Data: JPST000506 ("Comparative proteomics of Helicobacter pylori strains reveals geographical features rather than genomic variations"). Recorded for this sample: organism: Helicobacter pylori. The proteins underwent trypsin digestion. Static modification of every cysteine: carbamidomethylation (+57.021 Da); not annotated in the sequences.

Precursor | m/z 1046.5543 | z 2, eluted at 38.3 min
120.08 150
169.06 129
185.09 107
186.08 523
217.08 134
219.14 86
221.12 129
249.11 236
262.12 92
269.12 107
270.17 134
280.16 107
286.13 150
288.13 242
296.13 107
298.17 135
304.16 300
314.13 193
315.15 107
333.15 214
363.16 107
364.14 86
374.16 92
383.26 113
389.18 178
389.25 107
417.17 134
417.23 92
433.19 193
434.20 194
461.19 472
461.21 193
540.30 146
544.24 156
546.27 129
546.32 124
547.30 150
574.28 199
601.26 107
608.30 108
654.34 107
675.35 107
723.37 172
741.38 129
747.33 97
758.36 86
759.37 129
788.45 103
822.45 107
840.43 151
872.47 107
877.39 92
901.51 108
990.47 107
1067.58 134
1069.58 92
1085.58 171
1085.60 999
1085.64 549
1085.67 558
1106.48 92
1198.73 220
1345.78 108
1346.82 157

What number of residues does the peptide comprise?
A total of 19 residues.

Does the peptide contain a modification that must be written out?
No reportable modification.

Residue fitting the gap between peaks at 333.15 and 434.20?
Subtraction gives 101.05, which matches the residue mass of threonine (T) (101.05).

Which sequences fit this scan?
{"ANFTPSEFIPSLLENSVVK": "99%"}

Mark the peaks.
120.08 F immonium
169.06 b2-NH3+
186.08 b2+
286.13 internal TPS
298.17 internal IPS
314.13 internal PSE
315.15 b3-H2O+
333.15 b3+
363.16 internal NFT
364.14 internal SEF
417.17 b4-NH3+
433.19 internal FTPS
434.20 b4+
461.19 internal PSEF
540.30 internal PSLLE
546.32 y5+
574.28 internal PSEFI
601.26 b6-NH3+
654.34 internal PSLLEN
675.35 y6+
747.33 b7+
788.45 y7+
877.39 b8-NH3+
901.51 y8+
990.47 b9-NH3+
1067.58 y10-H2O+
1085.60 y10+
1198.73 y11+
1345.78 y12+

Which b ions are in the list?
b2, b3, b4 and b7.

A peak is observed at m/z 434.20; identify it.
The peak at m/z 434.20 is the ion b4+, which here means the first 4 residues (ANFT), charge 1+.

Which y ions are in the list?
y5, y6, y7, y8, y10, y11 and y12.